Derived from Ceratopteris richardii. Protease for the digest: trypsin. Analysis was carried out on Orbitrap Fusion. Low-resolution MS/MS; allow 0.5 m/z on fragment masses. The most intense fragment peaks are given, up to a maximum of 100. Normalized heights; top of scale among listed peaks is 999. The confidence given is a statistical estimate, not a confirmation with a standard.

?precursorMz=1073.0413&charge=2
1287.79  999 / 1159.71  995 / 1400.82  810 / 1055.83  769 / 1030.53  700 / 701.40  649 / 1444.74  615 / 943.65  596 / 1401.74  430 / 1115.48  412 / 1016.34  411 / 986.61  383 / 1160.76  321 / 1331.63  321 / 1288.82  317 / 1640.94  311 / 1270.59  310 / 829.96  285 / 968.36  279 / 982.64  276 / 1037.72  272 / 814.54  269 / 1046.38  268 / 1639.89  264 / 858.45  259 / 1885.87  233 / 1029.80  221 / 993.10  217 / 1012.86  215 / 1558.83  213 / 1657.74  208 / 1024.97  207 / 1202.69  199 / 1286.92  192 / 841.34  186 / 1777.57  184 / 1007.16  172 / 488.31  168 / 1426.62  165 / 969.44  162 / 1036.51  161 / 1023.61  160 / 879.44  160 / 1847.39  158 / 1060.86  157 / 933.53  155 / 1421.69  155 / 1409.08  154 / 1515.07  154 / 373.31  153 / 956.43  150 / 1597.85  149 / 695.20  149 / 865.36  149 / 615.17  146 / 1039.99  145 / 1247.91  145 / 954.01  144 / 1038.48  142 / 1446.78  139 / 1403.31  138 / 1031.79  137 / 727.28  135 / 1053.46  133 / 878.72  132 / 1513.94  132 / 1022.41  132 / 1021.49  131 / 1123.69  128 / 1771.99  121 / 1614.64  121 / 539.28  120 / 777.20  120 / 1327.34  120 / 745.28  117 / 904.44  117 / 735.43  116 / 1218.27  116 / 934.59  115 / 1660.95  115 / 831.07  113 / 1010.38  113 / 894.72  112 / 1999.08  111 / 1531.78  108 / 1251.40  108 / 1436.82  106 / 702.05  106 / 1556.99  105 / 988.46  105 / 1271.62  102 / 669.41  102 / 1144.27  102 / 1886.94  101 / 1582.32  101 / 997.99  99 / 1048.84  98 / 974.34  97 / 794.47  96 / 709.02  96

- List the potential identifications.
  NPSADM[+15.9949]LLQESELNVDLIK (0.99)

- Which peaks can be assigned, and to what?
  373.31 [y3 +LIK], 488.31 [y4 +D], 701.40 [y6 +NV], 814.54 [y7 +L], 943.65 [y8 +E], 1030.53 [y9 +S], 1159.71 [y10 +E], 1287.79 [y11 +Q], 1400.82 [y12 +L], 1513.94 [y13 +L], 1660.95 [y14 +M[+15.9949]], 1016.34 [y18++], 745.28 [b7], 858.45 [b8 +L], 986.61 [b9 +Q], 1115.48 [b10 +E], 1202.69 [b11 +S], 1331.63 [b12 +E], 1444.74 [b13 +L], 1558.83 [b14 +N], 1657.74 [b15 +V], 1885.87 [b17 +DL], 1999.08 [b18 +I], 615.17 [b6-NH3], 727.28 [b7-H2O], 841.34 [b8-NH3], 1426.62 [b13-H2O], 1639.89 [b15-H2O], 1160.76 [y10 iso1], 1288.82 [y11 iso1], 1401.74 [y12 iso1], 1515.07 [y13 iso1], 1886.94 [b17 iso1]

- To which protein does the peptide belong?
  fructokinase (KP509_06G039100, A0A8T2ULY2), residues 201 to 219.

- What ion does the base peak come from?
  The ion y11 accounts for m/z 1287.79: the last 11 residues (QESELNVDLIK), charge 1+.